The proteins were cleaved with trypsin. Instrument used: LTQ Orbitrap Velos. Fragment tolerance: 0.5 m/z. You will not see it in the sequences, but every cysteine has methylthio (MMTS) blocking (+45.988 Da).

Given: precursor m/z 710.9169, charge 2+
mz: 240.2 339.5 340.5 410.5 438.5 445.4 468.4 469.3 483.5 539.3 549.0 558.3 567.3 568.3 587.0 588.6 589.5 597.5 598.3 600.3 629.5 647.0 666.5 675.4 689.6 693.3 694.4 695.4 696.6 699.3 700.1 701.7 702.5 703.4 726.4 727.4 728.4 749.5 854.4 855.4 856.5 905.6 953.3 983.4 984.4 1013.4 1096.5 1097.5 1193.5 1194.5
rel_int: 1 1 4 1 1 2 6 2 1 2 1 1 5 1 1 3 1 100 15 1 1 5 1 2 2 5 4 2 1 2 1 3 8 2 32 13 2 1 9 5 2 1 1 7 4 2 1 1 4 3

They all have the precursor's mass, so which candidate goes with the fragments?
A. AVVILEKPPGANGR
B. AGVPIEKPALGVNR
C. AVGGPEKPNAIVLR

B - AGVPIEKPALGVNR. A count of matched b and y ions gives 1 for A, 15 for B and 4 for C.

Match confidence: 0.99
Annotated peaks:
m/z 445.4: y4
m/z 558.3: y5
m/z 567.3: b6
m/z 568.3: b6 iso1
m/z 597.5: y11++
m/z 647.0: y12++
m/z 675.4: y13++
m/z 695.4: b7
m/z 696.6: b7 iso1
m/z 726.4: y7
m/z 727.4: y7 iso1
m/z 854.4: y8
m/z 855.4: y8 iso1
m/z 983.4: y9
m/z 984.4: y9 iso1
m/z 1193.5: y11
m/z 1194.5: y11 iso1